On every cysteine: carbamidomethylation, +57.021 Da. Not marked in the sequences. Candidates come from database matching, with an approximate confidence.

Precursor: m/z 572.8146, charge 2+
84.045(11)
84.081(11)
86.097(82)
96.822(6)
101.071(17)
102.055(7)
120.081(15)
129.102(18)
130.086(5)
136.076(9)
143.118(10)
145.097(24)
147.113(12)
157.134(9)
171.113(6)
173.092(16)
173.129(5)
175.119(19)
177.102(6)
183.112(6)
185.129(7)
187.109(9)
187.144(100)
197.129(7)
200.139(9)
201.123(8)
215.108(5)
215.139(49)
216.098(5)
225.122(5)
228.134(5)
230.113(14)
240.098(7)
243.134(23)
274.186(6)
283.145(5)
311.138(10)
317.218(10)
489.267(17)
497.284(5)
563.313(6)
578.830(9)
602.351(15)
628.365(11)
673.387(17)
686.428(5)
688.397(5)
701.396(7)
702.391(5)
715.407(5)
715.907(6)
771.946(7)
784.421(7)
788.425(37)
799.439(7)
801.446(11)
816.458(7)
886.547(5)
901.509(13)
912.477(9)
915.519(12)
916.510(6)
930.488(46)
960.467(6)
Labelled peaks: y1 +K (147.113), y3 +GI (317.218), y5 +GD (489.267), y6 +L (602.351), y7 +A (673.387), y8 +Q (801.446), y9 +E (930.488), b2 +TI (215.139), y1-H2O (129.102), y1-NH3 (130.086), y8-NH3 (784.421), y9-H2O (912.477), b2-H2O (197.129), a2 (187.144), internal LG-CO (143.118), internal AL-CO (157.134), internal LG (171.113), internal AL (185.129), internal IE-H2O (225.122), internal IE (243.134), imm E-H2O (84.045), imm K-NH3 (84.081), imm L/I (86.097), imm Q (101.071), imm E (102.055)
Proposed sequence: TIEQALGDGIK (prob. 99%)
Theoretical neutral mass: 1143.6136 Da
Precursor error: +1.0 ppm
Explained intensity: 59%
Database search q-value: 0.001

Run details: Enzyme used for proteolysis: trypsin. Instrument: Q Exactive (fragmentation by HCD).